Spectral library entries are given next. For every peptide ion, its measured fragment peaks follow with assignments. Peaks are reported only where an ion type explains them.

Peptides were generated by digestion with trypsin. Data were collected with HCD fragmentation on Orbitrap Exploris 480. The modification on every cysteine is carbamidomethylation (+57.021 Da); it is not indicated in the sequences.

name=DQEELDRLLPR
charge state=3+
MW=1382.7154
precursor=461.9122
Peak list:
102.055 → 8.4 <immonium E>
175.119 → 18.5 <y1>
216.098 → 4.4 <a2>
226.083 → 8.0 <b2-H2O>
227.066 → 19.9 <b2-NH3>
244.092 → 29.4 <b2>
255.145 → 6.8 <y2-NH3>
272.171 → 30.1 <y2>
327.723 → 14.2 <y5++>
385.238 → 20.4 <y6++>
441.780 → 27.0 <y7++>
497.298 → 9.8 <y8-H2O++>
498.336 → 5.2 <y4>
506.299 → 49.7 <y8++>
561.820 → 13.3 <y9-H2O++>
570.821 → 100.0 <y9++>
626.338 → 28.3 <y10-NH3++>
Reliability: secure, 99%

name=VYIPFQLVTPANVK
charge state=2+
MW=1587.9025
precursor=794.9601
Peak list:
101.071 → 8.8 <immonium Q>
120.081 → 13.9 <immonium F>
129.102 → 11.6 <y1-H2O>
130.087 → 5.4 <y1-NH3>
136.076 → 23.4 <immonium Y>
147.113 → 10.4 <y1>
211.144 → 3.7 <int. IP>
235.144 → 47.2 <a2>
245.128 → 20.2 <b2-H2O>
246.181 → 3.9 <y2>
263.139 → 100.0 <b2>
373.186 → 27.5 <int. PFQ>
376.223 → 5.5 <b3>
486.270 → 16.1 <int. IPFQ>
528.314 → 32.6 <y5>
585.339 → 14.4 <int. PFQLV>
598.839 → 4.0 <y11-NH3++>
607.350 → 25.6 <y11++>
629.361 → 34.6 <y6>
663.892 → 11.0 <y12++>
686.385 → 6.5 <int. PFQLVT>
728.431 → 31.9 <y7>
841.516 → 33.4 <y8>
952.540 → 6.7 <y9-NH3>
969.577 → 24.0 <y9>
1116.643 → 10.6 <y10>
1213.694 → 96.4 <y11>
Reliability: secure, 99%

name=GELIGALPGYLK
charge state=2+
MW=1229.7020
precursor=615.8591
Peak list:
102.055 → 19.9 <immonium E>
129.102 → 13.4 <y1-H2O>
130.086 → 6.0 <y1-NH3>
136.075 → 11.2 <immonium Y>
143.118 → 6.7 <int. IG-CO>
147.113 → 14.2 <y1>
157.134 → 10.0 <int. AL-CO>
159.076 → 12.3 <a2>
171.113 → 5.9 <int. IG>
183.149 → 11.7 <int. LP-CO>
185.129 → 6.0 <int. AL>
187.071 → 39.5 <b2>
211.144 → 22.9 <int. LP>
260.197 → 6.4 <y2>
272.160 → 9.2 <a3>
300.155 → 70.1 <b3>
318.143 → 7.6 <int. PGY>
577.334 → 54.6 <y5>
690.418 → 14.6 <y6>
761.457 → 11.1 <y7>
818.477 → 100.0 <y8>
931.562 → 32.3 <y9>
Reliability: secure, 99%